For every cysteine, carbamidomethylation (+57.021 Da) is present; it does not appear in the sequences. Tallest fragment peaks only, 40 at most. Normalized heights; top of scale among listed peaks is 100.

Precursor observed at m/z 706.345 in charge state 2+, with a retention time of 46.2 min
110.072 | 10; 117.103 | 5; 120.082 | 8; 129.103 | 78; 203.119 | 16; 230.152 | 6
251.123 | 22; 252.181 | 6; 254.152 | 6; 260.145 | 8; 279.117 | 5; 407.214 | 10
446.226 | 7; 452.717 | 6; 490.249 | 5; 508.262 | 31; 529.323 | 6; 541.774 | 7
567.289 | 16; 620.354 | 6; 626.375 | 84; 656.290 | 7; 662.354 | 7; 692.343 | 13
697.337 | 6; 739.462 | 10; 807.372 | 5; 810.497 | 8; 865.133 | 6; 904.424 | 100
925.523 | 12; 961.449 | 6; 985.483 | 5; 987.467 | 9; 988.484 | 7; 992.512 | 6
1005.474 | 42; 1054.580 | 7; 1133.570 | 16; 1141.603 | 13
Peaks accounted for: 692.343 is y6, 807.372 is y7 +D, 904.424 is y8 +P, 452.717 is y8²⁺, 1005.474 is y9 +T, 1133.570 is y10 +K, 567.289 is y10²⁺, 279.117 is b2 +FM, 407.214 is b3 +K, 508.262 is b4 +T, 987.467 is y9-H2O, 490.249 is b4-H2O, 251.123 is a2, 697.337 is prec-H2O²⁺, 230.152 is internal KT, 260.145 is internal MK, 120.082 is immonium F
Call: FMKTPDEIMSGR
Confidence: 0.90
Chemical formula: C60H98N16O19S2 | Calculated monoisotopic mass: 1410.6636 Da | Backbone bonds with an ion: 5 of 11 | Protein: Transcription factor ETV6 (ETV6, P41212) | Position in protein: 419-430 | Protein's organism: Homo sapiens | Neutral mass: 1410.675 Da | Residues whose order the peaks leave open: F1-M2, E7-R12

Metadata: The sample comes from Homo sapiens. The proteins had been digested by trypsin. Precursor fragmentation: HCD.